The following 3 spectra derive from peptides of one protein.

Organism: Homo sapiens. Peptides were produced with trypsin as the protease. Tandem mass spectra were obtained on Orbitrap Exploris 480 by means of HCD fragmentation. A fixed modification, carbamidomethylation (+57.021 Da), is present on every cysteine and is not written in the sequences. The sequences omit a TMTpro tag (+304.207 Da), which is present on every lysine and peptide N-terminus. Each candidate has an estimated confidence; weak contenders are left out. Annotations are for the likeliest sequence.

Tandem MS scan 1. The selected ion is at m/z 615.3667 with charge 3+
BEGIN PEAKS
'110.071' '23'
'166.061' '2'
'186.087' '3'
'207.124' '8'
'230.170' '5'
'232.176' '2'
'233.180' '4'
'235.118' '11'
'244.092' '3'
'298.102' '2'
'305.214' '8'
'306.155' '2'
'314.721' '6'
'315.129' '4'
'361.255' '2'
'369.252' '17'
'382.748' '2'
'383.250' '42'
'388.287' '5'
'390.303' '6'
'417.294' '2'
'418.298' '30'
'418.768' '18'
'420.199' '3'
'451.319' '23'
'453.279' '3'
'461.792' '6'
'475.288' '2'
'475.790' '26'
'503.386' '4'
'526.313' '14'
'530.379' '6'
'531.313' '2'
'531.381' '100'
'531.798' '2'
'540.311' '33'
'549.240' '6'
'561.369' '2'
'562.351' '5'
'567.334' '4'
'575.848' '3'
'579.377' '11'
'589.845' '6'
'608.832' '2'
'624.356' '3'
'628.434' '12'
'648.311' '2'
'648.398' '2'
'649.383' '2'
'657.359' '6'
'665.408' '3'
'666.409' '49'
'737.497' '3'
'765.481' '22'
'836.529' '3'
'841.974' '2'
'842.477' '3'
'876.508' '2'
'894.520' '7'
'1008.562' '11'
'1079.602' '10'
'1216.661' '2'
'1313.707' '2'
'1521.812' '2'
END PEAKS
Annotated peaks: 451.319: y1 +K, 579.377: y2 +Q, 666.409: y3 +S, 894.520: y5 +EV, 1008.562: y6 +N, 1216.661: y8 +HA, 608.832: y8²⁺, 1313.707: y9 +P, 657.359: y9²⁺, 418.298: b1 +L, 531.381: b2 +L, 628.434: b3 +P, 383.250: b4²⁺ +H, 836.529: b5 +A, 418.768: b5²⁺, 475.790: b6²⁺ +N, 540.311: b7²⁺ +E, 589.845: b8²⁺ +V, 561.369: y2-H2O, 562.351: y2-NH3, 648.398: y3-H2O, 649.383: y3-NH3, 876.508: y5-H2O, 531.798: b7-NH3²⁺, 624.356: b9-H2O²⁺, 390.303: a1, 503.386: a2, 186.087: internal AN, 207.124: internal PH-CO, 235.118: internal PH, 244.092: internal NE, 306.155: internal PHA, 315.129: internal ANE, 420.199: internal PHAN, 549.240: internal PHANE, 648.311: internal PHANEV, 110.071: imm H, 305.214: cleaved tag
Peptide: LLPHANEVSQK
Match confidence: firm
Not ruled out: none close

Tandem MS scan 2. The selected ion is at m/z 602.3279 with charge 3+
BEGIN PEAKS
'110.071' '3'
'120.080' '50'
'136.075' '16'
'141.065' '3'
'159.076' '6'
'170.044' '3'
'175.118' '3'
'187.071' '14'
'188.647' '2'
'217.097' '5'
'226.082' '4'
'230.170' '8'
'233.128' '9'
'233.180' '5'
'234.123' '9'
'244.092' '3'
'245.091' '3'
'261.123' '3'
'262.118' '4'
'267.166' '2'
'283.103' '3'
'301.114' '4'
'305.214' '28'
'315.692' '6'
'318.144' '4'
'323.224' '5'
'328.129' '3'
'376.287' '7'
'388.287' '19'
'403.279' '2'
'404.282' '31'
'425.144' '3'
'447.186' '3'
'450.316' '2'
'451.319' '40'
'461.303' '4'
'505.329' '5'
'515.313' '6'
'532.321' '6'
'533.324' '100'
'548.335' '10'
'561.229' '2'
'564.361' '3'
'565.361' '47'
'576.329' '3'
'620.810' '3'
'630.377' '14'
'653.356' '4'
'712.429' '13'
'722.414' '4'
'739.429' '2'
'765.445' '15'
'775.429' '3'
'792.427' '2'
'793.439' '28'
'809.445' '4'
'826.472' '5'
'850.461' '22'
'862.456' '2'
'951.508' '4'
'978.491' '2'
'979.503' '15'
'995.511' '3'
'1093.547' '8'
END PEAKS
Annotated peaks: 451.319: y1 +K, 565.361: y2 +N, 712.429: y3 +F, 826.472: y4 +N, 404.282: b1 +V, 533.324: b2 +E, 630.377: b3 +P, 793.439: b4 +Y, 850.461: b5 +G, 979.503: b6 +E, 1093.547: b7 +N, 548.335: y2-NH3, 809.445: y4-NH3, 995.511: y6-NH3, 515.313: b2-H2O, 775.429: b4-H2O, 376.287: a1, 505.329: a2, 765.445: a4, 951.508: a6, 159.076: internal GE-CO, 187.071: internal GE, 226.082: internal EN-H2O, 233.128: internal PY-CO, 234.123: internal NF-CO, 244.092: internal EN, 261.123: internal PY, 262.118: internal NF, 283.103: internal GEN-H2O, 301.114: internal GEN, 318.144: internal PYG, 447.186: internal EPYG, 561.229: internal PYGEN, 120.080: imm F, 136.075: imm Y, 305.214: cleaved tag
Peptide: VEPYGENFNK
Match confidence: firm
Not ruled out: none close

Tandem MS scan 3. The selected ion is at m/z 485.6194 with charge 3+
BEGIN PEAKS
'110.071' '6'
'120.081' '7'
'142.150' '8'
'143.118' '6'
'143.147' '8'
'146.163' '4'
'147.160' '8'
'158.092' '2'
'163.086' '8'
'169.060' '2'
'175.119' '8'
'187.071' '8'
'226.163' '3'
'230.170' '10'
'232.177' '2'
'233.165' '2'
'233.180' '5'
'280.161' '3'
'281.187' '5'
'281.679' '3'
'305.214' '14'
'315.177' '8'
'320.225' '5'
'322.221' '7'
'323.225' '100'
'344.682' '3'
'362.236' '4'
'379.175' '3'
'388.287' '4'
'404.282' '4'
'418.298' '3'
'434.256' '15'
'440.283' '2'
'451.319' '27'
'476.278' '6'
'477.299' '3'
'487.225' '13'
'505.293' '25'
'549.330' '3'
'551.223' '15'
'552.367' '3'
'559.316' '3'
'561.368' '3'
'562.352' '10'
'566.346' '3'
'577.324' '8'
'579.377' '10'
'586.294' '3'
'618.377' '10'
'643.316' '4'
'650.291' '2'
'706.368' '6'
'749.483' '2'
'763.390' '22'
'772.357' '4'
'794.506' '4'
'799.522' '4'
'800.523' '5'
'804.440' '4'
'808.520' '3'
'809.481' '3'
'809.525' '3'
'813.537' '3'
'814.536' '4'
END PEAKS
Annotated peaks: 451.319: y1 +K, 226.163: y1²⁺, 579.377: y2 +Q, 749.483: y4 +GL, 362.236: b1 +G, 476.278: b2 +N, 577.324: b3 +T, 706.368: b4 +E, 763.390: b5 +G, 561.368: y2-H2O, 562.352: y2-NH3, 281.679: y2-NH3²⁺, 559.316: b3-H2O, 549.330: a3, 305.214: cleaved tag
Peptide: GNTEGLQK
Match confidence: firm
Not ruled out: none close

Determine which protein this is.
Apolipoprotein A-IV (APOA4, P06727).

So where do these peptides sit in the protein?
LLPHANEVSQK (113-123), GNTEGLQK (280-287), VEPYGENFNK (307-316).

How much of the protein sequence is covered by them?
Covered residues: 29/396 (7%).